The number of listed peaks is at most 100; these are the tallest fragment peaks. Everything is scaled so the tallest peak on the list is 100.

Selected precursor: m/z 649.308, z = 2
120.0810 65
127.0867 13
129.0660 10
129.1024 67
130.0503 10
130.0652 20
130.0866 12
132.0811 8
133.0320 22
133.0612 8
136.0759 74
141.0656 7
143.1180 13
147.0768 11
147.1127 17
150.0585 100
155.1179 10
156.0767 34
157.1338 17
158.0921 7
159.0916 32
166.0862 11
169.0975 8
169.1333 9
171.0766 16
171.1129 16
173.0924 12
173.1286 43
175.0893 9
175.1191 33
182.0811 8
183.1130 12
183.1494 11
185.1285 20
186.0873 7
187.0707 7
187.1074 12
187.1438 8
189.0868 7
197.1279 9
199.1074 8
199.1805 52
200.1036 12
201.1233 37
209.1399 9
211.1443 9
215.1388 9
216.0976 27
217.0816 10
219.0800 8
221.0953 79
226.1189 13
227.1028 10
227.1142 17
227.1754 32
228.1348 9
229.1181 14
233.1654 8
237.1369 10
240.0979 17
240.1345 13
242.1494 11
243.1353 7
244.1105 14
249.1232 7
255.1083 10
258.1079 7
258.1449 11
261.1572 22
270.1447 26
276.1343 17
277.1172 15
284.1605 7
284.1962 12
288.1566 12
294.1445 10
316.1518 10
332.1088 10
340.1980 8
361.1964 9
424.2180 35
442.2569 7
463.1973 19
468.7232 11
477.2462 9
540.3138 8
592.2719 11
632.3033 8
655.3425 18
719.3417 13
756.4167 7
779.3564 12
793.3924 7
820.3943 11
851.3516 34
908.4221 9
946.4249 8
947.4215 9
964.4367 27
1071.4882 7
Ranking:
  ANKYDGSDLIAM (prob. 0.99)
Molecular formula: C55H88N14O20S | Monoisotopic mass: 1296.6020 Da | Matched intensity: 22% | Cleavages seen: 7 of 11 | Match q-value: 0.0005 | Precursor neutral mass: 1296.601 Da | Cleavage: one end was not made by the enzyme | Stretches of unproven order: A1-N2, K3-Y4, G6-D8
Peaks accounted for:
immonium Y 136.0759
y1 150.0585
a2 158.0921
b2 186.0873
y2 221.0953
int. SDL 316.1518
b4 477.2462
b5 592.2719
b8 851.3516
b9-H2O 946.4249
b9-H2O 13C 947.4215
b9 964.4367

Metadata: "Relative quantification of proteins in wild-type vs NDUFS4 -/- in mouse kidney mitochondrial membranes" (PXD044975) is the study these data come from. The origin of the sample is Mus musculus. Sample conditions: material: kidney mitochondrial membranes; genotype: Ndufs4 knockout (-/-); health: Leigh syndrome model; time: age 4-5 weeks. The proteins were cleaved with trypsin. The fragmentation method was HCD, and the measurements were made on Q Exactive HF.